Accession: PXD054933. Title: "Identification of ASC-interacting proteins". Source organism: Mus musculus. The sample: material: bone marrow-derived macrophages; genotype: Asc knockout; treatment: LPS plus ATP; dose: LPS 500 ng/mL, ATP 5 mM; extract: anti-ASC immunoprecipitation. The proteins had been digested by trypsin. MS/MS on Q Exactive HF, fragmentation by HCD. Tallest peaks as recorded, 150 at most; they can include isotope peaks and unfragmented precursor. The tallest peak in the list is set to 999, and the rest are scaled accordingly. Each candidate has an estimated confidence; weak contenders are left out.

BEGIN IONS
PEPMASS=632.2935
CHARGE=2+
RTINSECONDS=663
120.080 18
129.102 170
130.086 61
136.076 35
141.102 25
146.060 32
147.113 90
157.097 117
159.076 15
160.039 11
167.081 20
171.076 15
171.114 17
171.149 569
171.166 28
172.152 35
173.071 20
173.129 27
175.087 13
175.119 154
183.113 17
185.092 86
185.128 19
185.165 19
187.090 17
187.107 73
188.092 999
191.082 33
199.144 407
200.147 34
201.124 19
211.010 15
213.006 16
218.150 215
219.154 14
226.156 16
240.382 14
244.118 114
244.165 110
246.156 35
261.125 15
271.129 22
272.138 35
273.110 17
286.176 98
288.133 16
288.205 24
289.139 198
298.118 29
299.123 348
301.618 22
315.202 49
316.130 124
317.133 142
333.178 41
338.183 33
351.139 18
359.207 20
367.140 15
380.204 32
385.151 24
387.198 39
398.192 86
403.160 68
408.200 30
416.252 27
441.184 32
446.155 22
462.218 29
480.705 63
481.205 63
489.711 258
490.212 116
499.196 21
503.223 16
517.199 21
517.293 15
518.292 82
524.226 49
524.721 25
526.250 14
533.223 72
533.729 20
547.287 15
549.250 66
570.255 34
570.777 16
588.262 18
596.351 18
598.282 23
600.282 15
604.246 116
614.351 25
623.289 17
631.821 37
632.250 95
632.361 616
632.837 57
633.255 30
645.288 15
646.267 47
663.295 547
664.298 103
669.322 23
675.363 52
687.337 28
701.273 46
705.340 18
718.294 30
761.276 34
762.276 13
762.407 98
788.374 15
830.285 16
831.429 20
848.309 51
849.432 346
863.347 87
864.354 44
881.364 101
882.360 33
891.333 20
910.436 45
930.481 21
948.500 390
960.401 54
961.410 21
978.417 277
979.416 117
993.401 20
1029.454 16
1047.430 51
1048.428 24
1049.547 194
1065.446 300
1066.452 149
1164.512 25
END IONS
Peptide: VVSPW(diox)NSEDAK
Chance of being right: 0.90
Mods: dioxidation on W5
Theoretical neutral mass: 1262.5779 Da
Precursor mass error: -4.3 ppm
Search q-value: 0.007
From protein: Pyruvate dehydrogenase E1 component subunit beta, mitochondrial (Pdhb, Q9D051)
Protein's organism: Mus musculus
Measured neutral mass: 1262.572 Da
Fragment ions: 129.10 is y1-H2O; 130.09 is y1-NH3; 147.11 is y1; 157.10 is int SP-CO; 167.08 is int SP-H2O; 171.15 is a2; 172.15 is a2 M+1; 185.09 is int SP; 187.11 is int VS; 199.14 is b2; 200.15 is b2 M+1; 201.12 is y2-NH3; 218.15 is y2; 219.15 is y2 M+1; 286.18 is b3; 288.13 is int PW(diox)-CO; 316.13 is int PW(diox); 333.18 is y3; 385.15 is int SPW(diox)-H2O; 403.16 is int SPW(diox); 441.18 is y7 2+; 446.16 is int NSED; 462.22 is y4; 480.71 is y8-H2O 2+; 481.21 is y8-H2O 2+ M+1; 489.71 is y8 2+; 490.21 is y8 2+ M+1; 524.23 is y9-H2O 2+; 533.22 is y9 2+; 533.73 is y9 2+ M+1; 549.25 is y5; 623.29 is p-H2O 2+; 645.29 is y6-H2O; 646.27 is y6-NH3; 663.30 is y6; 664.30 is y6 M+1; 761.28 is int PW(diox)NSED; 762.28 is int PW(diox)NSED M+1; 863.35 is y7-H2O; 864.35 is y7-H2O M+1; 881.36 is y7; 882.36 is y7 M+1; 960.40 is y8-H2O; 961.41 is y8-H2O M+1; 978.42 is y8; 979.42 is y8 M+1; 1047.43 is y9-H2O; 1048.43 is y9-H2O M+1; 1065.45 is y9; 1066.45 is y9 M+1; 1164.51 is y10